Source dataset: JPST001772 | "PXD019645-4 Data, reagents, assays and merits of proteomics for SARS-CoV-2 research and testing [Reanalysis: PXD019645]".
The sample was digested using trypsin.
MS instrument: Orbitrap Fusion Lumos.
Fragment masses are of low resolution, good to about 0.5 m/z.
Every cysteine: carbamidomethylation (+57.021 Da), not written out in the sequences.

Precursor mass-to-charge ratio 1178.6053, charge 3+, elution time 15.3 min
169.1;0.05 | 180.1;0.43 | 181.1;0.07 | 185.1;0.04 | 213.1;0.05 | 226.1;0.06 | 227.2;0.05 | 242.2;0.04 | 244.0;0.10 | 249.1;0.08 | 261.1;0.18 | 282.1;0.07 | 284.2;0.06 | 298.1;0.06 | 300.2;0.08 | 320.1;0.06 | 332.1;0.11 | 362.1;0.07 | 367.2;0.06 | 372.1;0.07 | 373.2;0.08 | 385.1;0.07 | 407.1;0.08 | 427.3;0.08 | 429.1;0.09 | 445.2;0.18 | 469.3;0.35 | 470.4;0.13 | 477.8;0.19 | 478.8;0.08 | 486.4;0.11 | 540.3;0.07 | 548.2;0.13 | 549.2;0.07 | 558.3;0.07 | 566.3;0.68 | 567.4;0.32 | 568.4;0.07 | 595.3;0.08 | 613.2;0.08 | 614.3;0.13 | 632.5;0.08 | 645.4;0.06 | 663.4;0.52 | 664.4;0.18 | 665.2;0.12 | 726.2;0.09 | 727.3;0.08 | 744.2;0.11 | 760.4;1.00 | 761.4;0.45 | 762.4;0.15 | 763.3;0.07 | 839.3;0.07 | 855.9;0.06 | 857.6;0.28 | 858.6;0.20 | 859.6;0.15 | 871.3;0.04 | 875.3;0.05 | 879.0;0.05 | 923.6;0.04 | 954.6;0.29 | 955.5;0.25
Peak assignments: b2 = 261.1, y6(2+) or b6(2+) = 332.1, b3 = 362.1, b4-H2O = 445.2, y4 = 469.3, y4 isotope = 470.4, y9(2+) = 477.8, a5 or y5-H2O = 548.2, b5-H2O = 558.3, y5 = 566.3, y5 isotope = 567.4, y6 or b6 = 663.4, y7 = 760.4, y7 isotope = 761.4, y8 = 857.6, y9 = 954.6
Best match: IM(+15.99)TTLSVLLGVDLGSM(+15.99)DEEEEIATPPPPPPPKK (90%)
Modified residues: oxidation on M2 and oxidation on M16; Chemical formula: C156H257N35O53S2; Calculated monoisotopic mass: 3532.7932 Da; Error: +0.2 ppm; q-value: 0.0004; Precursor neutral mass: 3532.794 Da; Stretches of unproven order: I1-M2, T4-T24, P30-K33